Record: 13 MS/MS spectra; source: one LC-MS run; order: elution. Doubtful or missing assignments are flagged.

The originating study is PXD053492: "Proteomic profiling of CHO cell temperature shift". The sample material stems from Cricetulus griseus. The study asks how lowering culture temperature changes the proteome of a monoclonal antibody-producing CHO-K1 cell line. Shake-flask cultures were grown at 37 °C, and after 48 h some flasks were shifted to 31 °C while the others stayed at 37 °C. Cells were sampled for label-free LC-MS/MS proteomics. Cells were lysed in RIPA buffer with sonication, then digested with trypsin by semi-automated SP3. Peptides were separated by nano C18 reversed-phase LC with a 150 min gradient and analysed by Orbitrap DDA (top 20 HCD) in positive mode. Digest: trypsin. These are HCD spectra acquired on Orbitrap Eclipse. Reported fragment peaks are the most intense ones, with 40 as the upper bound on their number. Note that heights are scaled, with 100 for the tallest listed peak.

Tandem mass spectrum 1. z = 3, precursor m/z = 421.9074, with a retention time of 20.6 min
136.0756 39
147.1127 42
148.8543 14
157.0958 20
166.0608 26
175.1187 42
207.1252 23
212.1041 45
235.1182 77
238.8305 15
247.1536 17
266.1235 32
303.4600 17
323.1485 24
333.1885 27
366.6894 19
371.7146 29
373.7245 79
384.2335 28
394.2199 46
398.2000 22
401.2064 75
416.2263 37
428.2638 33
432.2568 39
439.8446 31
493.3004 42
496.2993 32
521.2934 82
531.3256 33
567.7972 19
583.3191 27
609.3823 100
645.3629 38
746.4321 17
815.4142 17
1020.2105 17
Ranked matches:
1. RLNHPNVVASR picked at isotope +1 (0.99)
Molecular formula: C53H91N21O15 | Calculated mass: 1261.7004 Da
Fragment matches:
136.0756 39 unassigned
147.1127 42 unassigned
148.8543 14 unassigned
157.0958 20 unassigned
166.0608 26 unassigned
175.1187 42 y1
207.1252 23 unassigned
212.1041 45 unassigned
235.1182 77 unassigned
238.8305 15 unassigned
247.1536 17 unassigned
266.1235 32 unassigned
303.4600 17 unassigned
323.1485 24 unassigned
333.1885 27 y3
366.6894 19 unassigned
371.7146 29 y7²⁺
373.7245 79 unassigned
384.2335 28 b3
394.2199 46 unassigned
398.2000 22 unassigned
401.2064 75 unassigned
416.2263 37 b7²⁺
428.2638 33 unassigned
432.2568 39 y4
439.8446 31 unassigned
493.3004 42 a4
496.2993 32 unassigned
521.2934 82 b4
531.3256 33 y5
567.7972 19 unassigned
583.3191 27 unassigned
609.3823 100 unassigned
645.3629 38 y6
746.4321 17 unassigned
815.4142 17 unassigned
1020.2105 17 unassigned

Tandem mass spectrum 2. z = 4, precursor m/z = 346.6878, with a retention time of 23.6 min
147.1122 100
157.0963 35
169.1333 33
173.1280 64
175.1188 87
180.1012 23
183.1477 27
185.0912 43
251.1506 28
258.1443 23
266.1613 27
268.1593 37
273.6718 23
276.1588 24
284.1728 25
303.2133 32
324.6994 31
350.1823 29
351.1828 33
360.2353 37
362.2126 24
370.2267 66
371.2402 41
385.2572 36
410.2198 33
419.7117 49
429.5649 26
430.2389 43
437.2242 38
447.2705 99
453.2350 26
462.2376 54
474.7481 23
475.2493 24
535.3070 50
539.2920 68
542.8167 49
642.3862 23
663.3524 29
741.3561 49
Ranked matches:
1. PSDLRPGDVSGKR (0.99)
Molecular formula: C57H98N20O20 | Calculated mass: 1382.7266 Da
Fragment matches:
147.1122 100 unassigned
157.0963 35 a2
169.1333 33 unassigned
173.1280 64 unassigned
175.1188 87 y1
180.1012 23 unassigned
183.1477 27 unassigned
185.0912 43 b2
251.1506 28 unassigned
258.1443 23 unassigned
266.1613 27 unassigned
268.1593 37 unassigned
273.6718 23 y5²⁺
276.1588 24 unassigned
284.1728 25 unassigned
303.2133 32 y2
324.6994 31 unassigned
350.1823 29 unassigned
351.1828 33 y7-NH3²⁺
360.2353 37 y3
362.2126 24 y10³⁺
370.2267 66 unassigned
371.2402 41 unassigned
385.2572 36 unassigned
410.2198 33 unassigned
419.7117 49 b8²⁺
429.5649 26 y12³⁺
430.2389 43 y4-NH3
437.2242 38 unassigned
447.2705 99 y4
453.2350 26 unassigned
462.2376 54 unassigned
474.7481 23 unassigned
475.2493 24 unassigned
535.3070 50 unassigned
539.2920 68 unassigned
542.8167 49 y10²⁺
642.3862 23 unassigned
663.3524 29 unassigned
741.3561 49 unassigned

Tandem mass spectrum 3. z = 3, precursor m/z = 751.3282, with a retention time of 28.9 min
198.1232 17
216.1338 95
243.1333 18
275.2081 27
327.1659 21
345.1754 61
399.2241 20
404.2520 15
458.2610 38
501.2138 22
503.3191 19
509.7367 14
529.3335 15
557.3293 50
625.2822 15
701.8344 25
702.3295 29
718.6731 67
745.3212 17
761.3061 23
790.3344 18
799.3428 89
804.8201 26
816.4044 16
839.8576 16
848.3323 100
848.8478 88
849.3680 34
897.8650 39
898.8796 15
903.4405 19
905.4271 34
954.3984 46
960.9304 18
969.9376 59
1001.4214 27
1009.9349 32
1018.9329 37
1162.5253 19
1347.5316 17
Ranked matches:
1. SKELVSSSSSGSDSDS[Phospho]EVEKK (0.70)
2. SKELVSSSSSGSDS[Phospho]DSEVEKK (0.25)
The site of the modification is ambiguous.
Species: Cricetulus griseus
Fragment matches under the best match:
198.1232 17 b2-H2O
216.1338 95 b2
243.1333 18 EL internal
275.2081 27 y2
327.1659 21 b3-H2O
345.1754 61 b3
399.2241 20 unassigned
404.2520 15 y3
458.2610 38 b4
501.2138 22 y8²⁺
503.3191 19 y4
509.7367 14 y9-H3PO4²⁺
529.3335 15 a5
557.3293 50 b5
625.2822 15 y12-H3PO4²⁺
701.8344 25 unassigned
702.3295 29 unassigned
718.6731 67 p-H3PO4³⁺
745.3212 17 p-H2O³⁺
761.3061 23 y14²⁺
790.3344 18 unassigned
799.3428 89 y16-H3PO4²⁺
804.8201 26 y15²⁺
816.4044 16 y7-H3PO4
839.8576 16 unassigned
848.3323 100 y16²⁺
848.8478 88 unassigned
849.3680 34 unassigned
897.8650 39 y17²⁺
898.8796 15 unassigned
903.4405 19 y8-H3PO4
905.4271 34 y18-H3PO4²⁺
954.3984 46 y18²⁺
960.9304 18 unassigned
969.9376 59 y19-H3PO4²⁺
1001.4214 27 y8
1009.9349 32 y19-H2O²⁺
1018.9329 37 y19²⁺
1162.5253 19 y11-H3PO4
1347.5316 17 y12

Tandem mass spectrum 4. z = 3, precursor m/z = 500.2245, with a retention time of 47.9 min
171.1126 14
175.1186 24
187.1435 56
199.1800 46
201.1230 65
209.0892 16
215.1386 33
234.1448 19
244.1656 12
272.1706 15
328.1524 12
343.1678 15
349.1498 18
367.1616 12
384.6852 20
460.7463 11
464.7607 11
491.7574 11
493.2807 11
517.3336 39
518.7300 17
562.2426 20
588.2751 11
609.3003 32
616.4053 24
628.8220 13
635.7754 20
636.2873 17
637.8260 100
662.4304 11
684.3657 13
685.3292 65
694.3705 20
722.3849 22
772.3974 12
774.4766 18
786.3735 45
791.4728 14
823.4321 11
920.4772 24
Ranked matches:
1. DIFSSSEEEGKDR (0.70)
2. something unlisted (0.30)
Fragment matches:
171.1126 14 unassigned
175.1186 24 y1
187.1435 56 unassigned
199.1800 46 unassigned
201.1230 65 a2
209.0892 16 unassigned
215.1386 33 unassigned
234.1448 19 unassigned
244.1656 12 unassigned
272.1706 15 unassigned
328.1524 12 unassigned
343.1678 15 unassigned
349.1498 18 unassigned
367.1616 12 unassigned
384.6852 20 unassigned
460.7463 11 unassigned
464.7607 11 unassigned
491.7574 11 unassigned
493.2807 11 unassigned
517.3336 39 unassigned
518.7300 17 y9²⁺
562.2426 20 y10²⁺
588.2751 11 unassigned
609.3003 32 unassigned
616.4053 24 unassigned
628.8220 13 unassigned
635.7754 20 y11²⁺
636.2873 17 unassigned
637.8260 100 unassigned
662.4304 11 unassigned
684.3657 13 unassigned
685.3292 65 unassigned
694.3705 20 unassigned
722.3849 22 unassigned
772.3974 12 unassigned
774.4766 18 unassigned
786.3735 45 unassigned
791.4728 14 unassigned
823.4321 11 unassigned
920.4772 24 unassigned

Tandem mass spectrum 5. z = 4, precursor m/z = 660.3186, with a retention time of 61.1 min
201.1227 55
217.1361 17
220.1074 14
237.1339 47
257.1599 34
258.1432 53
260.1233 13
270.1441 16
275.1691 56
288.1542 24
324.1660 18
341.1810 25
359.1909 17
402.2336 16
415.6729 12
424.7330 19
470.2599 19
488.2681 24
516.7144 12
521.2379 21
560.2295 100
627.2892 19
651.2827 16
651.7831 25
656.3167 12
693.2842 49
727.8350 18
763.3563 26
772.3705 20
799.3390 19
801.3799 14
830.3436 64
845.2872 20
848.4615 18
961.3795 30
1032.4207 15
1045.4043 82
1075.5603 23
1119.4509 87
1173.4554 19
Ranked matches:
1. VHSPSGAVEECHVSELEPDKYAVR (0.60)
2. something unlisted (0.40)
Fragment matches:
201.1227 55 unassigned
217.1361 17 unassigned
220.1074 14 unassigned
237.1339 47 b2
257.1599 34 y2-NH3
258.1432 53 unassigned
260.1233 13 unassigned
270.1441 16 unassigned
275.1691 56 unassigned
288.1542 24 unassigned
324.1660 18 b3
341.1810 25 unassigned
359.1909 17 b8-H2O²⁺
402.2336 16 unassigned
415.6729 12 unassigned
424.7330 19 y7²⁺
470.2599 19 unassigned
488.2681 24 unassigned
516.7144 12 unassigned
521.2379 21 unassigned
560.2295 100 unassigned
627.2892 19 unassigned
651.2827 16 unassigned
651.7831 25 unassigned
656.3167 12 unassigned
693.2842 49 unassigned
727.8350 18 unassigned
763.3563 26 unassigned
772.3705 20 y21³⁺
799.3390 19 unassigned
801.3799 14 y22³⁺
830.3436 64 unassigned
845.2872 20 unassigned
848.4615 18 y7
961.3795 30 unassigned
1032.4207 15 unassigned
1045.4043 82 unassigned
1075.5603 23 unassigned
1119.4509 87 unassigned
1173.4554 19 unassigned

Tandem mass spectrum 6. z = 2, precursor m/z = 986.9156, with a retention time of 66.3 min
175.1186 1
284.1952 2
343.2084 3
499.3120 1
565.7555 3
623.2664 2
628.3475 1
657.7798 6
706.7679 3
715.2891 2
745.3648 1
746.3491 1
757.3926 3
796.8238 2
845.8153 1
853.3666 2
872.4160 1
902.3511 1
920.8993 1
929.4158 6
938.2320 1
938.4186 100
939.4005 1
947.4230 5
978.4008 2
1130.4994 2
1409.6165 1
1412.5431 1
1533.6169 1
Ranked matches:
1. MAETMDTSEMVNGAAEQR picked at isotope +2 (0.55)
2. MAETMDTSEMVN[Deamidated]GAAEQR picked at isotope +1 (0.05)
3. something unlisted (0.40)
The 1 Da shift has two readings: isotope or deamidation.
Fragment matches under the best match:
175.1186 1 y1
284.1952 2 unassigned
343.2084 3 unassigned
499.3120 1 unassigned
565.7555 3 unassigned
623.2664 2 unassigned
628.3475 1 unassigned
657.7798 6 unassigned
706.7679 3 unassigned
715.2891 2 unassigned
745.3648 1 y7
746.3491 1 unassigned
757.3926 3 unassigned
796.8238 2 unassigned
845.8153 1 unassigned
853.3666 2 unassigned
872.4160 1 unassigned
902.3511 1 unassigned
920.8993 1 unassigned
929.4158 6 unassigned
938.2320 1 unassigned
938.4186 100 unassigned
939.4005 1 unassigned
947.4230 5 unassigned
978.4008 2 unassigned
1130.4994 2 unassigned
1409.6165 1 unassigned
1412.5431 1 unassigned
1533.6169 1 unassigned

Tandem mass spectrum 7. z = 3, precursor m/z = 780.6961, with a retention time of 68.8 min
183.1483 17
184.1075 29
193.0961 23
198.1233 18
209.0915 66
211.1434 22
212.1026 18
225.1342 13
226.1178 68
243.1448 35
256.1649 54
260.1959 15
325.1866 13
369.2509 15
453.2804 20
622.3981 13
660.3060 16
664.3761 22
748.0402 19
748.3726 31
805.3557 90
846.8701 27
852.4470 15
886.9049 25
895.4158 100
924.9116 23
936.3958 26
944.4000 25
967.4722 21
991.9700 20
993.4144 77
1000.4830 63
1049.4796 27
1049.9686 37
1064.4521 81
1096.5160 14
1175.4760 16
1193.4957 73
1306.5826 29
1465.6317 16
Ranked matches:
1. NKPLPNIES[Phospho]GNEDDDSFKIK (0.85)
2. something unlisted (0.15)
Molecular formula: C97H155N26O39P | Calculated mass: 2339.0682 Da | Species: Cricetulus griseus
Fragment matches:
183.1483 17 unassigned
184.1075 29 unassigned
193.0961 23 unassigned
198.1233 18 unassigned
209.0915 66 unassigned
211.1434 22 unassigned
212.1026 18 unassigned
225.1342 13 b2-H2O
226.1178 68 b2-NH3
243.1448 35 b2
256.1649 54 unassigned
260.1959 15 y2
325.1866 13 LPN internal
369.2509 15 unassigned
453.2804 20 b4
622.3981 13 y5
660.3060 16 unassigned
664.3761 22 b6
748.0402 19 p-H3PO4³⁺
748.3726 31 p-H3PO4³⁺ isotope
805.3557 90 unassigned
846.8701 27 unassigned
852.4470 15 y7
886.9049 25 unassigned
895.4158 100 y16-H3PO4²⁺
924.9116 23 unassigned
936.3958 26 unassigned
944.4000 25 y16²⁺
967.4722 21 y8
991.9700 20 b18-H3PO4²⁺
993.4144 77 unassigned
1000.4830 63 y18-H3PO4²⁺
1049.4796 27 y18²⁺
1049.9686 37 unassigned
1064.4521 81 unassigned
1096.5160 14 y9
1175.4760 16 unassigned
1193.4957 73 unassigned
1306.5826 29 unassigned
1465.6317 16 y13-H3PO4

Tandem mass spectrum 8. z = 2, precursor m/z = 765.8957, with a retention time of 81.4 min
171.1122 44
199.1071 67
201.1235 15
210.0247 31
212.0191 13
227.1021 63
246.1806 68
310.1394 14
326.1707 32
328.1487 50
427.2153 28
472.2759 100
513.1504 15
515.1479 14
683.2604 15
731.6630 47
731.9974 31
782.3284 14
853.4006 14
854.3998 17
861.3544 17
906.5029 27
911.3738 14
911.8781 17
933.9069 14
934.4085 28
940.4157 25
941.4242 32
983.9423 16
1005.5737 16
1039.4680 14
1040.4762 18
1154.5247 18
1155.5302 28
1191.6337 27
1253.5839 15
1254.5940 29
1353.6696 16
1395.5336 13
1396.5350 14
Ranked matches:
1. GPNAGEVTQGFAAALK (0.70)
2. something unlisted (0.30)
Fragment matches:
171.1122 44 unassigned
199.1071 67 unassigned
201.1235 15 unassigned
210.0247 31 unassigned
212.0191 13 unassigned
227.1021 63 unassigned
246.1806 68 unassigned
310.1394 14 unassigned
326.1707 32 unassigned
328.1487 50 unassigned
427.2153 28 unassigned
472.2759 100 unassigned
513.1504 15 unassigned
515.1479 14 unassigned
683.2604 15 unassigned
731.6630 47 unassigned
731.9974 31 unassigned
782.3284 14 unassigned
853.4006 14 unassigned
854.3998 17 b9
861.3544 17 unassigned
906.5029 27 y9
911.3738 14 unassigned
911.8781 17 unassigned
933.9069 14 unassigned
934.4085 28 unassigned
940.4157 25 unassigned
941.4242 32 unassigned
983.9423 16 unassigned
1005.5737 16 y10
1039.4680 14 unassigned
1040.4762 18 b11-H2O
1154.5247 18 unassigned
1155.5302 28 unassigned
1191.6337 27 y12
1253.5839 15 b14-H2O
1254.5940 29 b14-NH3
1353.6696 16 unassigned
1395.5336 13 unassigned
1396.5350 14 unassigned

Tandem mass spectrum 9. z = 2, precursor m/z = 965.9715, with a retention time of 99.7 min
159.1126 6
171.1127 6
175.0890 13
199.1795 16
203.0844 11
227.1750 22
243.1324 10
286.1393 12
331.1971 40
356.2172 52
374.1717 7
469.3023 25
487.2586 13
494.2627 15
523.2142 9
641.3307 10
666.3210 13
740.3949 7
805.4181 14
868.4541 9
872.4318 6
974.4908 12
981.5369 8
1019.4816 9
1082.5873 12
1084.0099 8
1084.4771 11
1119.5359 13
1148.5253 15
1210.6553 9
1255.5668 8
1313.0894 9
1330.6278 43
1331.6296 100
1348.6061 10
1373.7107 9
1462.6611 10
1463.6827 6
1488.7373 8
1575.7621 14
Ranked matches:
1. IIELMPDGSPQ[Deamidated]IIC[Carbamidomethyl]DTK (0.35)
2. something unlisted (0.65)
Fragment matches:
159.1126 6 unassigned
171.1127 6 unassigned
175.0890 13 unassigned
199.1795 16 a2
203.0844 11 unassigned
227.1750 22 b2
243.1324 10 IE internal
286.1393 12 unassigned
331.1971 40 unassigned
356.2172 52 b3
374.1717 7 ELM internal
469.3023 25 b4
487.2586 13 IELM internal
494.2627 15 unassigned
523.2142 9 y4
641.3307 10 unassigned
666.3210 13 y12²⁺
740.3949 7 unassigned
805.4181 14 unassigned
868.4541 9 unassigned
872.4318 6 unassigned
974.4908 12 unassigned
981.5369 8 unassigned
1019.4816 9 unassigned
1082.5873 12 unassigned
1084.0099 8 unassigned
1084.4771 11 unassigned
1119.5359 13 y10
1148.5253 15 unassigned
1210.6553 9 unassigned
1255.5668 8 unassigned
1313.0894 9 unassigned
1330.6278 43 unassigned
1331.6296 100 y12
1348.6061 10 unassigned
1373.7107 9 unassigned
1462.6611 10 y13
1463.6827 6 unassigned
1488.7373 8 unassigned
1575.7621 14 y14

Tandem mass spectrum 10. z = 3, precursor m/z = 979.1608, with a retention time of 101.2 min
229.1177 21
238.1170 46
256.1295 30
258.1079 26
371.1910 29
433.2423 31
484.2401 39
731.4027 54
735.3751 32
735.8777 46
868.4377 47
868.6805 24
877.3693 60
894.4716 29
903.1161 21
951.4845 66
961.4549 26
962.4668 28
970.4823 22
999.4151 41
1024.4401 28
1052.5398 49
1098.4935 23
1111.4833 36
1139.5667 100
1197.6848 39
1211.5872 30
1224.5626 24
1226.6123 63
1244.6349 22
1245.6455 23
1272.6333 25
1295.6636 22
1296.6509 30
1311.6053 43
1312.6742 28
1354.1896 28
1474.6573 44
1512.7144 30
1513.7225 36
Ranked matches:
1. IDPSAPLDKVC[Carbamidomethyl]LLGC[Carbamidomethyl]GVSTGYGAAVNTAK picked at isotope +1 (0.90)
Molecular formula: C126H208N34O42S2 | Calculated mass: 2933.4627 Da
Fragment matches:
229.1177 21 b2
238.1170 46 PSA-H2O internal
256.1295 30 PSA internal
258.1079 26 unassigned
371.1910 29 unassigned
433.2423 31 y4
484.2401 39 b5
731.4027 54 y8
735.3751 32 unassigned
735.8777 46 unassigned
868.4377 47 unassigned
868.6805 24 unassigned
877.3693 60 unassigned
894.4716 29 y9
903.1161 21 unassigned
951.4845 66 y10
961.4549 26 unassigned
962.4668 28 unassigned
970.4823 22 unassigned
999.4151 41 unassigned
1024.4401 28 unassigned
1052.5398 49 y11
1098.4935 23 unassigned
1111.4833 36 unassigned
1139.5667 100 y12
1197.6848 39 unassigned
1211.5872 30 unassigned
1224.5626 24 unassigned
1226.6123 63 unassigned
1244.6349 22 unassigned
1245.6455 23 unassigned
1272.6333 25 unassigned
1295.6636 22 y14
1296.6509 30 y26-NH3²⁺
1311.6053 43 unassigned
1312.6742 28 unassigned
1354.1896 28 unassigned
1474.6573 44 unassigned
1512.7144 30 y16
1513.7225 36 y16 isotope

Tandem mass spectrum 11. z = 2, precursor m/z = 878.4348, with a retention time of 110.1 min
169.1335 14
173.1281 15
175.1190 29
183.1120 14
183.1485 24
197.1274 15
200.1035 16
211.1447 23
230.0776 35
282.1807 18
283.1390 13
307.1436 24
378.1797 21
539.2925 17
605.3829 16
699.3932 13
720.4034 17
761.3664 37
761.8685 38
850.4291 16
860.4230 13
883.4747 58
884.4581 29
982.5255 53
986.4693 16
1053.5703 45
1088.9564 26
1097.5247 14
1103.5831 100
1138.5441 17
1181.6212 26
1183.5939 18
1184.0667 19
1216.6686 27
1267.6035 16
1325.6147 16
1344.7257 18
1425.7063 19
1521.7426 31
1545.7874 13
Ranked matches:
1. LSEDEQAVYDVFLAR picked at isotope +1 (0.99)
Molecular formula: C78H119N19O27 | Calculated mass: 1753.8523 Da
Fragment matches:
169.1335 14 unassigned
173.1281 15 a2
175.1190 29 y1
183.1120 14 b2-H2O
183.1485 24 unassigned
197.1274 15 unassigned
200.1035 16 unassigned
211.1447 23 unassigned
230.0776 35 unassigned
282.1807 18 unassigned
283.1390 13 unassigned
307.1436 24 unassigned
378.1797 21 unassigned
539.2925 17 unassigned
605.3829 16 y5
699.3932 13 unassigned
720.4034 17 y6
761.3664 37 unassigned
761.8685 38 unassigned
850.4291 16 unassigned
860.4230 13 unassigned
883.4747 58 y7
884.4581 29 unassigned
982.5255 53 y8
986.4693 16 unassigned
1053.5703 45 y9
1088.9564 26 unassigned
1097.5247 14 unassigned
1103.5831 100 unassigned
1138.5441 17 unassigned
1181.6212 26 y10
1183.5939 18 unassigned
1184.0667 19 unassigned
1216.6686 27 unassigned
1267.6035 16 unassigned
1325.6147 16 unassigned
1344.7257 18 unassigned
1425.7063 19 y12
1521.7426 31 unassigned
1545.7874 13 unassigned

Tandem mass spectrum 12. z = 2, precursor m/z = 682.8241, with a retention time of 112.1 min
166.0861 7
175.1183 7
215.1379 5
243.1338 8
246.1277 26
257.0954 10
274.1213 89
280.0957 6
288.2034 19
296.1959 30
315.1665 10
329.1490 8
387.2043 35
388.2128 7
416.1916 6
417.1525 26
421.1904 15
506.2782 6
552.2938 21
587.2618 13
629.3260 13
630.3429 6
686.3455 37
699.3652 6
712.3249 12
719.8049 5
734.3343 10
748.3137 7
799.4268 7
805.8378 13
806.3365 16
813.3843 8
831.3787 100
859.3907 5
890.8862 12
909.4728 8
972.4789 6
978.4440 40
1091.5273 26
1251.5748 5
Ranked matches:
1. IC[Carbamidomethyl]LFPFGLHC[Carbamidomethyl]T (0.99)
Molecular formula: C63H93N15O15S2 | Calculated mass: 1363.6417 Da
Fragment matches:
166.0861 7 unassigned
175.1183 7 unassigned
215.1379 5 unassigned
243.1338 8 unassigned
246.1277 26 a2
257.0954 10 unassigned
274.1213 89 b2
280.0957 6 y2
288.2034 19 unassigned
296.1959 30 unassigned
315.1665 10 unassigned
329.1490 8 unassigned
387.2043 35 b3
388.2128 7 unassigned
416.1916 6 y7²⁺
417.1525 26 y3
421.1904 15 C[Carbamidomethyl]LF internal
506.2782 6 unassigned
552.2938 21 PFGLH internal
587.2618 13 y5
629.3260 13 unassigned
630.3429 6 unassigned
686.3455 37 unassigned
699.3652 6 unassigned
712.3249 12 PFGLHC[Carbamidomethyl] internal
719.8049 5 unassigned
734.3343 10 y6
748.3137 7 unassigned
799.4268 7 unassigned
805.8378 13 unassigned
806.3365 16 unassigned
813.3843 8 unassigned
831.3787 100 y7
859.3907 5 unassigned
890.8862 12 unassigned
909.4728 8 unassigned
972.4789 6 unassigned
978.4440 40 y8
1091.5273 26 y9
1251.5748 5 y10

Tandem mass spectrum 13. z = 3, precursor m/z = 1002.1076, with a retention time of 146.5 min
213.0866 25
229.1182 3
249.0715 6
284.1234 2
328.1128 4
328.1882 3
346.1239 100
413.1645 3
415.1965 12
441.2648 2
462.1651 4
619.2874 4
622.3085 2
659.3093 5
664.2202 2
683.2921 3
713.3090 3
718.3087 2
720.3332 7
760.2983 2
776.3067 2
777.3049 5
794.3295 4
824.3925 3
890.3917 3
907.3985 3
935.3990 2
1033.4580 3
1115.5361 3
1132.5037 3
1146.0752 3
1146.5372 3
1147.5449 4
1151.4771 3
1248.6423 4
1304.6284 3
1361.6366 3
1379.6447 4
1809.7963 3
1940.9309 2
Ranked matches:
1. DIWFGTPEGEFVSMGVISDGNSYGIPDD (0.90)
Molecular formula: C134H190N30O47S | Calculated mass: 3003.3120 Da | Species: Cricetulus griseus
Fragment matches:
213.0866 25 PD internal
229.1182 3 b2
249.0715 6 y2
284.1234 2 PEG internal
328.1128 4 y3-H2O
328.1882 3 unassigned
346.1239 100 y3
413.1645 3 PEGE internal
415.1965 12 b3
441.2648 2 unassigned
462.1651 4 unassigned
619.2874 4 b5
622.3085 2 unassigned
659.3093 5 unassigned
664.2202 2 unassigned
683.2921 3 unassigned
713.3090 3 unassigned
718.3087 2 unassigned
720.3332 7 b6
760.2983 2 unassigned
776.3067 2 unassigned
777.3049 5 unassigned
794.3295 4 unassigned
824.3925 3 unassigned
890.3917 3 unassigned
907.3985 3 unassigned
935.3990 2 unassigned
1033.4580 3 unassigned
1115.5361 3 unassigned
1132.5037 3 b10
1146.0752 3 unassigned
1146.5372 3 unassigned
1147.5449 4 unassigned
1151.4771 3 unassigned
1248.6423 4 unassigned
1304.6284 3 unassigned
1361.6366 3 unassigned
1379.6447 4 unassigned
1809.7963 3 unassigned
1940.9309 2 unassigned